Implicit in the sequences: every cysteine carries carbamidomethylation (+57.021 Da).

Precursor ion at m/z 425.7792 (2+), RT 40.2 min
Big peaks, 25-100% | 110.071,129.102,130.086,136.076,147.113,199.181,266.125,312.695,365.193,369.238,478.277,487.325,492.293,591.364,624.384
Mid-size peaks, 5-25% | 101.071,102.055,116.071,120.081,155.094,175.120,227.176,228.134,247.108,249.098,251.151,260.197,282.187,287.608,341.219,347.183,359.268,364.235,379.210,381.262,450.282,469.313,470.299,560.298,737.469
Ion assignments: 101.071 imm Q | 110.071 imm H | 129.102 y1-H2O | 130.086 y1-NH3 | 147.113 y1 | 199.181 a2 | 227.176 b2 | 228.134 internal QV | 251.151 internal LH | 260.197 y2 | 266.125 internal HQ | 312.695 y5^2 | 341.219 internal QVL | 359.268 y3 | 364.235 b3 | 365.193 internal HQV | 369.238 y6^2 | 379.210 internal LHQ | 469.313 y4-H2O | 470.299 y4-NH3 | 478.277 internal LHQV | 487.325 y4 | 492.293 b4 | 591.364 b5 | 624.384 y5 | 737.469 y6
Possible peptides:
* LLHQVLK: 98%
Modified residues: none | Chemical formula: C40H71N11O9 | Mass error: +0.3 ppm | Backbone bonds with an ion: 6 of 6 | Precursor neutral mass: 849.544 Da

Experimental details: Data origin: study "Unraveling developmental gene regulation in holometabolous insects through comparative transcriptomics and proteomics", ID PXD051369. Sample origin: Bombyx mori. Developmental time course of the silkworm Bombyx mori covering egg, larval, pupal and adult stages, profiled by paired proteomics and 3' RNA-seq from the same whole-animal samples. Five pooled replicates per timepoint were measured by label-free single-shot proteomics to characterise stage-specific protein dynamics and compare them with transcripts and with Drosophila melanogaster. Sample conditions: material: whole animal; time: egg, freshly laid (white); stage: egg. Protease for the digest: trypsin. The spectra come from Orbitrap Exploris 480, and fragmentation was by HCD.